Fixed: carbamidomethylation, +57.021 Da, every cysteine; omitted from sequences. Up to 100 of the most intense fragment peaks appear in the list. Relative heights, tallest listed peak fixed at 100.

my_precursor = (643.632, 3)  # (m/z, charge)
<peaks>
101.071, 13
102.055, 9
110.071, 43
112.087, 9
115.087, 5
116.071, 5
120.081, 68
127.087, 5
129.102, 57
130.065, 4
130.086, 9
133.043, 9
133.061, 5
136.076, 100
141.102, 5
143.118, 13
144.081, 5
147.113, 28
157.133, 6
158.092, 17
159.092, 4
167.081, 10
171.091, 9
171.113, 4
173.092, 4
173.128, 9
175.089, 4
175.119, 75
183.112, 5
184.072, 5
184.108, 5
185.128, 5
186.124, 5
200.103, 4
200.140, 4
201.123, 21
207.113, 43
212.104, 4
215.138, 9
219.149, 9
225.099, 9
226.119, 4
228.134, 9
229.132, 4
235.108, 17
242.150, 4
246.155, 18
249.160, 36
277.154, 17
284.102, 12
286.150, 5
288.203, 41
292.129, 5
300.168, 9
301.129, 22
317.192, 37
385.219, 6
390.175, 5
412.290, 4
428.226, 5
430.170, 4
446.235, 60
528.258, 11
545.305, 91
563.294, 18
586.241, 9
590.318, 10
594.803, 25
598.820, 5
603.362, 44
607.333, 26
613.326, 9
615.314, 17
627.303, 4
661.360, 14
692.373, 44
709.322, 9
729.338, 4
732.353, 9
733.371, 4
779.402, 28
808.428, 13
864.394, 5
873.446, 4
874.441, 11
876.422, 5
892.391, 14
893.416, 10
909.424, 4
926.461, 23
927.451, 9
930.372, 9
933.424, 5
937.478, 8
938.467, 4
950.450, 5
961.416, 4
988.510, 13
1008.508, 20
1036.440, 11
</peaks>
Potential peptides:
1. AYGVHSGGYSGNSFVEAAR [99%]
Matched intensity: 48% | Bonds covered: 13 of 18 | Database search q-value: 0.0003 | Protein match: ATP-dependent RNA helicase dbp-10 (dbp-10, Q7S9J4) | Precursor neutral mass: 1927.874 Da
Fragment assignments:
mz,ion
175.119,y1 +R
246.155,y2 +A
317.192,y3 +A
446.235,y4 +E
545.305,y5 +V
692.373,y6 +F
779.402,y7 +S
235.108,b2 +AY
292.129,b3 +G
528.258,b5 +VH
729.338,b8 +SGG
892.391,b9 +Y
1036.440,b11 +SG
158.092,y1-NH3
229.132,y2-NH3
300.168,y3-NH3
428.226,y4-H2O
876.422,y8-NH3
961.416,b10-H2O
207.113,a2
864.394,a9
225.099,int(HS)
102.055,immonium E
110.071,immonium H
112.087,immonium R-NH3
120.081,immonium F
136.076,immonium Y

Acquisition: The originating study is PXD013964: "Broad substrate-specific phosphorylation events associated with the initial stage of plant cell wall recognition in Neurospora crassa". Biological source: Neurospora crassa. Sample details: strain: FGSC 2489; genotype: wild type; medium: Vogel's salts, pre-grown on 2% sucrose; treatment: glucomannodextrins; dose: 2 mM; time: 2 minute. The digest was prepared with trypsin. Note that the instrument was Q Exactive.